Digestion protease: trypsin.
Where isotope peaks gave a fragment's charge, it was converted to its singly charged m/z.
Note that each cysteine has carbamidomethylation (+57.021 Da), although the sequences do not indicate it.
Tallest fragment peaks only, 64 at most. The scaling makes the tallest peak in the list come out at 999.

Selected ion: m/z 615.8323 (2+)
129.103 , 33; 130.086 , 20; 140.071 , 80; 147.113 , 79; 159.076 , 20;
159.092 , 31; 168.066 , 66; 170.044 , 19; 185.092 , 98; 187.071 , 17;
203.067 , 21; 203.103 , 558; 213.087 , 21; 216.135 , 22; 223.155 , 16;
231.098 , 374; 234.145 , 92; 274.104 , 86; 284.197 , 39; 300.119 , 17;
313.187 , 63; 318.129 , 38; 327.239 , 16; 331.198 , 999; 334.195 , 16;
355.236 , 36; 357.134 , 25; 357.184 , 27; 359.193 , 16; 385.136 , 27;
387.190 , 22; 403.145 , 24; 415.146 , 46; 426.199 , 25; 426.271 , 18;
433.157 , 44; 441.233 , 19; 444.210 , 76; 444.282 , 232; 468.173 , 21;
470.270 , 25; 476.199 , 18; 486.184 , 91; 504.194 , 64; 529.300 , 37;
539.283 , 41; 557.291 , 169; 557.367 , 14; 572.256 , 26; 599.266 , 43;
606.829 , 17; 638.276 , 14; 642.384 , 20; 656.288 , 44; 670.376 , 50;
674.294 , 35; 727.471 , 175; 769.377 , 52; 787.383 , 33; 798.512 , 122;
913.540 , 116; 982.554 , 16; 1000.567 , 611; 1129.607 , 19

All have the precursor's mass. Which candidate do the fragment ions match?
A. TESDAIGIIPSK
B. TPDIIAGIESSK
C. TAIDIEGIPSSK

Answer: A
Ion matches (b and y): 16 for A, 3 for B and 4 for C.

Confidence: 99%
Labelled peaks:
129.103 → y1-H2O
130.086 → y1-NH3
147.113 → y1
159.076 → int DA-CO
185.092 → int PS
187.071 → int DA
203.067 → int SD
203.103 → a2
213.087 → b2-H2O
216.135 → y2-H2O
231.098 → b2
234.145 → y2
274.104 → int SDA
284.197 → int IGI
300.119 → b3-H2O
313.187 → y3-H2O
318.129 → b3
331.198 → y3
355.236 → y7-H2O²⁺
387.190 → int SDAI
403.145 → int ESDA
415.146 → b4-H2O
426.271 → y4-H2O
433.157 → b4
444.282 → y4
476.199 → a5
486.184 → b5-H2O
504.194 → b5
557.367 → y5
599.266 → b6-H2O
606.829 → prec-H2O²⁺
656.288 → b7-H2O
674.294 → b7
727.471 → y7
769.377 → b8-H2O
787.383 → b8
798.512 → y8
913.540 → y9
982.554 → y10-H2O
1000.567 → y10
1129.607 → y11